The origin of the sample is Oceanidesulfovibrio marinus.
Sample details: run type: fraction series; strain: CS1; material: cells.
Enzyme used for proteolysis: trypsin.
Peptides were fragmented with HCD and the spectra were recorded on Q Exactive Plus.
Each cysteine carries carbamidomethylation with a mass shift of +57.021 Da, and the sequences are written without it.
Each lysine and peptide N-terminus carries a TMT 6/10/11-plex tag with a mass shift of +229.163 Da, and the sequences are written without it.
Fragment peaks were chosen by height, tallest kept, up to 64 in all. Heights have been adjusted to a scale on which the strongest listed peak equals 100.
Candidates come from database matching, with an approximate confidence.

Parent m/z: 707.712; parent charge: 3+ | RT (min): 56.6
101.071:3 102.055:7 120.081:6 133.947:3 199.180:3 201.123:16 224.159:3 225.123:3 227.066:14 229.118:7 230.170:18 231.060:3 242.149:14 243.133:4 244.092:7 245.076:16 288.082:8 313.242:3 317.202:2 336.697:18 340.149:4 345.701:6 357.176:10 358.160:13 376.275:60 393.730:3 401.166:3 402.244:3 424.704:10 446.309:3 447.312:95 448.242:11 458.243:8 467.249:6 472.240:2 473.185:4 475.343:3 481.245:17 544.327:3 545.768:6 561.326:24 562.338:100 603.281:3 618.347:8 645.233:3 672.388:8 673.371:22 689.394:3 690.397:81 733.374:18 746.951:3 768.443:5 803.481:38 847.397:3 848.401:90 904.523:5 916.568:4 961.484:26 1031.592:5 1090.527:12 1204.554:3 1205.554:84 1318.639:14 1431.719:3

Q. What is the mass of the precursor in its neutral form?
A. 2120.114 Da [(m/z − 1.00728) × 3].

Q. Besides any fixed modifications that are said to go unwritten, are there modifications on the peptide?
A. None to report.

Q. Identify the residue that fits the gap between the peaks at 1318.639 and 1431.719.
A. A gap of 113.080 fits leucine or isoleucine (L/I), residue mass 113.084.

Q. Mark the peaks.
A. 376.28: y1 | 447.31: y2 | 224.16: y2++ | 562.34: y3 | 690.40: y4 | 345.70: y4++ | 803.48: y5 | 402.24: y5++ | 916.57: y6 | 1031.59: y7 | 317.20: b1 | 448.24: b2 | 561.33: b3 | 618.35: b4 | 733.37: b5 | 848.40: b6 | 961.48: b7 | 1090.53: b8 | 1205.55: b9 | 1318.64: b10 | 1431.72: b11 | 544.33: y3-H2O | 672.39: y4-H2O | 673.37: y4-NH3 | 336.70: y4-H2O++ | 393.73: y5-NH3++ | 201.12: int(DI-CO) | 225.12: int(IE-H2O) | 227.07: int(ED-H2O) | 229.12: int(DI) | 231.06: int(DD) | 242.15: int(LQ) | 243.13: int(IE) | 244.09: int(QD) | 245.08: int(ED) | 288.08: int(GDD) | 340.15: int(DIE-H2O) | 357.18: int(LQD) | 358.16: int(DIE) | 401.17: int(LGDD) | 473.19: int(DDIE) | 101.07: immonium Q | 102.06: immonium E | 230.17: tag ion

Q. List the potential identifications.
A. SMLGDDIEDILQDAK
Estimated probability: 99%
Competing matches: n/a